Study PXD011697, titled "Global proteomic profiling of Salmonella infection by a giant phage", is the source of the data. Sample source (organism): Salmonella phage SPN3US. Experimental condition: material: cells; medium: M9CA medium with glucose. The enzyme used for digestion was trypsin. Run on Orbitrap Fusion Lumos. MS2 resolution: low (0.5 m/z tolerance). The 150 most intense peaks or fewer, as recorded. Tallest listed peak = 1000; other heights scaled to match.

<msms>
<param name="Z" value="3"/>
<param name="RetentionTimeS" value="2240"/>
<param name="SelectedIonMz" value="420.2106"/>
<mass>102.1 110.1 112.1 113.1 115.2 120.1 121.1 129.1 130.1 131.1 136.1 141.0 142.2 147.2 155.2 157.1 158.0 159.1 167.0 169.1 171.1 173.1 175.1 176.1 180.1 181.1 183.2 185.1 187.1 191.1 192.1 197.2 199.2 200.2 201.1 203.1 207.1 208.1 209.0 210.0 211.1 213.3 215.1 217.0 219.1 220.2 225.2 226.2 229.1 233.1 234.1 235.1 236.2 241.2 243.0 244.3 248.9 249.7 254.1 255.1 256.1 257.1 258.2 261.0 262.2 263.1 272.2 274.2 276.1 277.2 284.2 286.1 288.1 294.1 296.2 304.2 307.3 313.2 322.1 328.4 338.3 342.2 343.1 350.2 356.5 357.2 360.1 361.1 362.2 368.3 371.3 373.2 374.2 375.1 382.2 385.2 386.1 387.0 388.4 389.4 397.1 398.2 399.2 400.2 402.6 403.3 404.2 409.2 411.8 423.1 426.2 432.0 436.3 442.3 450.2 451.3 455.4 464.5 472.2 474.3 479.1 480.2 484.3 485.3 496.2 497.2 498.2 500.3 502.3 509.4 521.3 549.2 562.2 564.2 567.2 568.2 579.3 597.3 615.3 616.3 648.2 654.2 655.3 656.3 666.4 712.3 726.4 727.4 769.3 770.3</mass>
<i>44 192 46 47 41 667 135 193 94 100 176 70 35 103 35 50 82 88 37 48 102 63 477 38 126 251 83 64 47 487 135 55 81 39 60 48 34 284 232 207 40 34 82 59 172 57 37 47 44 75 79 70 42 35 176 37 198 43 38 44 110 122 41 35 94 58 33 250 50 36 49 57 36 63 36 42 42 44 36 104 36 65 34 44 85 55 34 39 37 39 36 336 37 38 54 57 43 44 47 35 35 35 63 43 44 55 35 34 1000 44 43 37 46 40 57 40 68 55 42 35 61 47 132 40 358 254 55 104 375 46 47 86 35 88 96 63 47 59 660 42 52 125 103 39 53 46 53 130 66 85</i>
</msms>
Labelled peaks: immonium H (110.1); immonium F (120.1); y1-NH3 (158.0); y1 (175.1); a2 (191.1); b2 (219.1); y2 (262.2); b8-H2O++ (373.2); y3 (399.2); y4 (496.2); y5-H2O (549.2); y5 (567.2); y6 (654.2); y7 (769.3)
Shortlist:
* AFLGTDSAPHSR (prob. 99%)
PTMs: none | Chemical formula: C54H83N17O18 | Theoretical neutral mass: 1257.6102 Da | Error: -0.2 ppm | Explained intensity: 23% | Cleavages seen: 8 of 11 | Precursor neutral mass: 1257.610 Da | Residues whose order the peaks leave open: A1-F2, L3-T5